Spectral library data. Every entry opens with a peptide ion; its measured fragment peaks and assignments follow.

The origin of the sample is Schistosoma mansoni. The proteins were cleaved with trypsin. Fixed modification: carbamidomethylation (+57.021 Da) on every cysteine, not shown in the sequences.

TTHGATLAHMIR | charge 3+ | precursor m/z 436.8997
peak(101.071, 33)  peak(110.072, 984) [immonium H]  peak(112.076, 22)  peak(116.071, 22)  peak(125.107, 47)  peak(129.102, 32)
peak(130.086, 172)  peak(138.066, 21)  peak(142.123, 133)  peak(152.107, 52)  peak(157.097, 66)  peak(167.093, 41) [int. HG-CO]
peak(169.134, 42)  peak(173.129, 38)  peak(175.108, 103) [a(2)]  peak(175.119, 218) [y(1)]  peak(183.149, 19)  peak(187.144, 248) [int. TL-CO]
peak(193.109, 19)  peak(195.088, 125) [int. HG]  peak(197.129, 59) [int. TL-H2O]  peak(198.518, 48)  peak(201.123, 57)  peak(209.104, 25) [int. AH]
peak(212.103, 43) [int. GAT-H2O]  peak(215.139, 87) [int. TL]  peak(217.137, 23)  peak(230.113, 69) [int. GAT]  peak(239.114, 34) [int. TH]  peak(248.114, 21)
peak(269.107, 46) [int. HM]  peak(278.655, 89) [y(4)++]  peak(288.203, 126) [y(2)]  peak(322.152, 19) [b(3)-H2O]  peak(349.162, 47)  peak(367.173, 39) [int. THGA]
peak(384.209, 20)  peak(419.243, 474) [y(3)]  peak(467.299, 62)  peak(468.222, 25) [b(5)]  peak(480.258, 62)  peak(484.323, 239)
peak(485.772, 28)  peak(539.275, 25) [y(4)-NH3]  peak(551.255, 38) [b(6)-H2O]  peak(551.295, 66)  peak(556.303, 481) [y(4)]  peak(560.303, 25)
peak(569.269, 44) [b(6)]  peak(571.356, 182)  peak(627.340, 426) [y(5)]  peak(640.378, 24)  peak(658.388, 1000)  peak(664.342, 32) [b(7)-H2O]
peak(723.414, 22)  peak(740.425, 124) [y(6)]  peak(753.389, 64) [b(8)]  peak(759.436, 429)  peak(769.418, 111)  peak(841.471, 95) [y(7)]
peak(912.509, 30) [y(8)]  peak(960.975, 20)  peak(969.528, 247) [y(9)]  peak(1080.230, 21)
Match confidence: firm

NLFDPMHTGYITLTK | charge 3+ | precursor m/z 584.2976
peak(121.084, 427)  peak(129.102, 310) [y(1)-H2O]  peak(130.086, 202) [y(1)-NH3]  peak(136.075, 151) [immonium Y]  peak(138.091, 73)  peak(141.102, 119)
peak(147.113, 338) [y(1)]  peak(153.102, 71)  peak(155.117, 280)  peak(175.119, 93)  peak(183.112, 365)  peak(187.144, 201)
peak(200.139, 1000) [a(2)]  peak(201.105, 58)  peak(201.123, 214)  peak(215.138, 158)  peak(228.133, 117) [b(2)]  peak(229.118, 157)
peak(230.150, 74) [y(2)-H2O]  peak(233.164, 108)  peak(235.107, 63)  peak(239.113, 65)  peak(244.093, 97)  peak(248.160, 310) [y(2)]
peak(260.196, 261)  peak(269.106, 58)  peak(271.143, 116)  peak(315.129, 59)  peak(321.127, 109)  peak(341.151, 69)
peak(358.161, 140)  peak(361.244, 110) [y(3)]  peak(366.159, 97) [int. PMH]  peak(375.225, 111)  peak(417.213, 59)  peak(435.225, 58) [int. TGYI]
peak(462.293, 156) [y(4)]  peak(474.187, 123)  peak(505.271, 80)  peak(587.275, 74) [b(5)]  peak(617.349, 80)  peak(618.352, 168)
peak(639.239, 192)  peak(655.321, 82)  peak(671.420, 63)  peak(687.286, 77) [int. PMHTGY]  peak(732.379, 103)  peak(733.377, 251)
peak(734.381, 430)  peak(742.469, 134)  peak(752.338, 69)  peak(795.457, 194) [y(7)]  peak(800.373, 64)  peak(846.467, 136)
peak(847.466, 311)  peak(883.408, 122)  peak(896.508, 217) [y(8)]  peak(943.506, 69)  peak(945.361, 123)  peak(1015.549, 443) [y(9)-H2O]
peak(1033.561, 435) [y(9)]  peak(1243.648, 161) [y(11)-H2O]  peak(1261.658, 260) [y(11)]  peak(1376.681, 57) [y(12)]
Match confidence: firm

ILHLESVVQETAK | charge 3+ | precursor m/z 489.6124
peak(102.055, 58) [immonium E]  peak(110.072, 275) [immonium H]  peak(117.103, 24)  peak(120.081, 87)  peak(129.103, 239) [y(1)-H2O]  peak(130.087, 110) [y(1)-NH3]
peak(136.076, 56)  peak(141.102, 36)  peak(147.113, 205) [y(1)]  peak(159.113, 49)  peak(175.119, 92)  peak(199.108, 45)
peak(199.186, 27)  peak(200.140, 48) [y(2)-H2O]  peak(201.123, 205) [y(2)-NH3]  peak(218.150, 104) [y(2)]  peak(223.155, 82) [int. LH-CO]  peak(227.103, 41)
peak(228.134, 80) [int. VQ]  peak(251.151, 241) [int. LH]  peak(258.109, 27) [int. QE]  peak(319.197, 218) [y(3)]  peak(324.118, 23)  peak(341.146, 32)
peak(342.130, 75)  peak(357.178, 37) [int. VQE]  peak(362.184, 75) [int. HLE-H2O]  peak(364.234, 505) [b(3)]  peak(380.193, 28) [int. HLE]  peak(392.230, 29)
peak(412.184, 42)  peak(412.221, 34)  peak(418.282, 31)  peak(430.195, 33) [int. QETA]  peak(430.231, 134) [y(4)-H2O]  peak(448.240, 222) [y(4)]
peak(449.216, 94)  peak(449.324, 32) [a(4)]  peak(477.318, 139) [b(4)]  peak(493.277, 108) [int. LHLE]  peak(522.305, 92)  peak(523.307, 161)
peak(548.285, 39)  peak(558.289, 179) [y(5)-H2O]  peak(559.272, 492) [y(5)-NH3]  peak(562.299, 70)  peak(576.300, 558) [y(5)]  peak(578.367, 29) [a(5)]
peak(580.313, 25)  peak(606.362, 237) [b(5)]  peak(640.331, 35)  peak(651.346, 60)  peak(652.350, 115) [b(12)-NH3++]  peak(661.368, 58)
peak(665.399, 30) [a(6)]  peak(675.373, 1000) [y(6)]  peak(679.383, 41)  peak(693.393, 383) [b(6)]  peak(746.455, 62)  peak(749.402, 236)
peak(764.466, 21) [a(7)]  peak(774.451, 440)  peak(792.462, 162) [b(7)]  peak(828.204, 22)
Match confidence: firm

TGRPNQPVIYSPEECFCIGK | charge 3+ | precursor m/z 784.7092
peak(169.134, 227) [int. PV-CO]  peak(175.119, 25)  peak(185.093, 22) [int. SP]  peak(197.129, 118) [int. PV]  peak(198.798, 52)  peak(199.108, 66) [int. PE-CO]
peak(204.134, 132) [y(2)]  peak(212.104, 35) [int. PN]  peak(223.108, 24) [int. YS-CO]  peak(227.103, 80) [int. PE]  peak(230.114, 43)  peak(244.166, 25)
peak(249.160, 47) [int. IY-CO]  peak(251.103, 49) [int. YS]  peak(277.156, 33) [int. IY]  peak(304.162, 28)  peak(308.107, 29) [int. CF]  peak(310.214, 43) [int. PVI]
peak(315.178, 58) [b(3)]  peak(317.219, 44) [y(3)]  peak(340.163, 45) [int. PNQ]  peak(356.145, 109) [int. PEE]  peak(425.168, 33)  peak(468.138, 34) [int. CFC]
peak(477.249, 134) [y(4)]  peak(516.176, 61) [int. PEEC]  peak(523.271, 27)  peak(526.275, 45) [b(5)]  peak(543.301, 38)  peak(624.319, 107) [y(5)]
peak(626.339, 112) [a(6)]  peak(635.249, 39)  peak(637.310, 46) [b(6)-NH3]  peak(654.333, 733) [b(6)]  peak(663.246, 26) [int. PEECF]  peak(708.382, 32)
peak(711.297, 38)  peak(732.269, 34)  peak(751.386, 96) [b(7)]  peak(822.460, 370) [a(8)]  peak(823.274, 114) [int. PEECFC]  peak(850.454, 770) [b(8)]
peak(895.383, 32) [y(7)-H2O]  peak(908.364, 35)  peak(913.389, 230) [y(7)]  peak(935.541, 250) [a(9)]  peak(936.362, 67)  peak(963.538, 543) [b(9)]
peak(972.511, 22)  peak(1042.434, 187) [y(8)]  peak(1098.604, 123) [a(10)]  peak(1124.486, 38)  peak(1126.600, 157) [b(10)]  peak(1139.487, 1000) [y(9)]
peak(1185.639, 170) [a(11)]  peak(1195.617, 73) [b(11)-H2O]  peak(1213.642, 110) [b(11)]  peak(1214.630, 101)  peak(1226.518, 359) [y(10)]  peak(1389.585, 222) [y(11)]
peak(1391.577, 54)  peak(1502.655, 101) [y(12)]  peak(1504.673, 25)  peak(1602.209, 23)
Match confidence: firm

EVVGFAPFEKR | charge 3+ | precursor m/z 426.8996
peak(102.055, 40) [a(1)]  peak(110.072, 59)  peak(120.081, 313) [immonium F]  peak(129.102, 79) [int. VG-CO]  peak(130.086, 16)  peak(136.076, 28)
peak(138.091, 20)  peak(141.102, 25)  peak(147.113, 16)  peak(155.118, 14)  peak(157.097, 25) [int. VG]  peak(171.149, 19)
peak(175.119, 103) [y(1)]  peak(177.102, 207) [int. GF-CO]  peak(183.113, 216)  peak(183.149, 25)  peak(191.118, 33) [int. FA-CO]  peak(201.124, 229) [a(2)]
peak(205.097, 202) [int. GF]  peak(211.108, 30) [b(2)-H2O]  peak(211.144, 17)  peak(217.134, 36) [int. PF-CO]  peak(218.150, 33)  peak(219.113, 15) [int. FA]
peak(229.119, 32) [b(2)]  peak(240.135, 14)  peak(245.129, 22) [int. PF]  peak(276.134, 43) [int. GFA]  peak(282.181, 30)  peak(303.214, 120) [y(2)]
peak(304.165, 47) [int. VGF]  peak(310.176, 24) [b(3)-H2O]  peak(311.197, 30)  peak(360.237, 13)  peak(367.200, 16) [b(4)-H2O]  peak(432.257, 95) [y(3)]
peak(502.270, 11) [int. PFEK]  peak(579.324, 184) [y(4)]  peak(586.405, 11)  peak(659.352, 30) [y(5)-NH3]  peak(676.378, 1000) [y(5)]  peak(747.414, 294) [y(6)]
peak(894.484, 31) [y(7)]  peak(951.502, 138) [y(8)]
Match confidence: firm